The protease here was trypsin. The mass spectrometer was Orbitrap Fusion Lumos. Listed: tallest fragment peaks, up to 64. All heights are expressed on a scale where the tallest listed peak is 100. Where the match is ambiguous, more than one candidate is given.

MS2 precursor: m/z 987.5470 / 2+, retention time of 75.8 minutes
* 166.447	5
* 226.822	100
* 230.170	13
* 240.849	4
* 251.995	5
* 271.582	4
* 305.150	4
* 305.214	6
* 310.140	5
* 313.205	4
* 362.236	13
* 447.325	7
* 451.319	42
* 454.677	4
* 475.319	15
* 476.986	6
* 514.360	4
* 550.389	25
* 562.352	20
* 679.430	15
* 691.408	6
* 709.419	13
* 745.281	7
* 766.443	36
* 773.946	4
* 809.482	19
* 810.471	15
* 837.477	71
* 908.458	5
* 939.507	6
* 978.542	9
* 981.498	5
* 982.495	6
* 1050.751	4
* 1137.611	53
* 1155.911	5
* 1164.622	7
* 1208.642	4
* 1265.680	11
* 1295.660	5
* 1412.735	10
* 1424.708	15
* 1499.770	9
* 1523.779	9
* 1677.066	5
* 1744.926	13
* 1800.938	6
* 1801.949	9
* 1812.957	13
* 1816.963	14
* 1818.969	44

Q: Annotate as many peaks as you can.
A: {"451.319": "y1 +K(tmtpro)", "550.389": "y2 +V", "679.430": "y3 +E", "810.471": "y4 +M", "939.507": "y5 +E", "1137.611": "y7 +PT", "1208.642": "y8 +A", "1265.680": "y9 +G", "1412.735": "y10 +F", "1499.770": "y11 +S", "362.236": "b1 +(tmtpro)-G", "475.319": "b2 +L", "562.352": "b3 +S", "709.419": "b4 +F", "766.443": "b5 +G", "837.477": "b6 +A", "1164.622": "b9 +PTE", "1295.660": "b10 +M", "1424.708": "b11 +E", "1523.779": "b12 +V", "691.408": "b4-H2O", "447.325": "a2", "809.482": "a6", "978.542": "parent-H2O++", "305.214": "whole tag"}

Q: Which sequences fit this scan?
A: (tmtpro)-GLSFGAPTEMEVK(tmtpro)
How sure: 99%
Next best: n/a

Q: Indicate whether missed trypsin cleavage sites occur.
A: Missed cleavages: none.

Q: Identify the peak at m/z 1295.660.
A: At m/z 1295.660: b10, corresponding to the first 10 residues (GLSFGAPTEM), charge 1+.

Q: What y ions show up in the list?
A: y1, y2, y3, y4, y5, y7, y8, y9, y10 and y11.

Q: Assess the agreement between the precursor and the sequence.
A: By calculation the m/z is 987.5467, which means an error of +0.3 ppm.